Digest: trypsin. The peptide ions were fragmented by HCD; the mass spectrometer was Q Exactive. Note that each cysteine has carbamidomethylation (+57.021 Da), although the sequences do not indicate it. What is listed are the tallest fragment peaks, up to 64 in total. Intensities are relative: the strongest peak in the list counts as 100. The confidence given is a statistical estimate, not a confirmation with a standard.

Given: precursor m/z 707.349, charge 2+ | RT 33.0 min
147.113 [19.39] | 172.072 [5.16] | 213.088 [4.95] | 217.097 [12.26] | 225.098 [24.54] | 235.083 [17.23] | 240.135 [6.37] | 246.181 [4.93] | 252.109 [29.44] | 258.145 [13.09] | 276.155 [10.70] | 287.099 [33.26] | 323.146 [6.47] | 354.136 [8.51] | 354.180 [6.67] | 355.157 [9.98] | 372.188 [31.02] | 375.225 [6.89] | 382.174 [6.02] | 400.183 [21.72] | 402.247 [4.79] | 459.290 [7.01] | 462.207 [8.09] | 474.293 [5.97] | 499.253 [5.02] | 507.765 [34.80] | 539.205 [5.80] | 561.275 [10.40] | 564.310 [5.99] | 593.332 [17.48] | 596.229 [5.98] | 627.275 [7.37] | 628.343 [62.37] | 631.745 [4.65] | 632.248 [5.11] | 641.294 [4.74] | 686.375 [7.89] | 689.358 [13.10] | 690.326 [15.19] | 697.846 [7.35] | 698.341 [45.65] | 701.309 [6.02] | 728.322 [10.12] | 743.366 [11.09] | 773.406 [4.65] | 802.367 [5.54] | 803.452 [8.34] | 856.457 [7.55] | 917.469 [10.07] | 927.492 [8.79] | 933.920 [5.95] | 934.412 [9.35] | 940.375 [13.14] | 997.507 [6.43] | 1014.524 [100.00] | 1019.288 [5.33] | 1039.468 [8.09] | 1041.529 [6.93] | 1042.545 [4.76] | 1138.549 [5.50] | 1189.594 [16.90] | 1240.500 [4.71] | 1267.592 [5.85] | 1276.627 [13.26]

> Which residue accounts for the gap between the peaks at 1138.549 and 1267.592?
Here the gap is 129.043, a match for glutamate (E) with its residue mass of 129.043.

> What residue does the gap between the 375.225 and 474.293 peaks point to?
The residue mass of valine (V) is 99.068, which matches the gap of 99.068.

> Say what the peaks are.
147.113 is y1 +K, 276.155 is y2 +E, 375.225 is y3 +V, 474.293 is y4 +V, 686.375 is y6 +PD, 773.406 is y7 +S, 1189.594 is y11, 1276.627 is y12 +S, 225.098 is b2 +HS, 641.294 is b6, 728.322 is b7 +S, 1039.468 is b10 +PDV, 1138.549 is b11 +V, 1267.592 is b12 +E, 258.145 is y2-H2O, 698.341 is p-H2O++

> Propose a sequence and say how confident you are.
1. HSSSELSPDVVEK (firm)
Likely also present: GGGDLPNSQEALQK/2 at m/z 707.35, with 172.072 is b3, 287.099 is b4, 400.183 is b5, 459.290 is y4, 917.469 is y8, 1014.524 is y9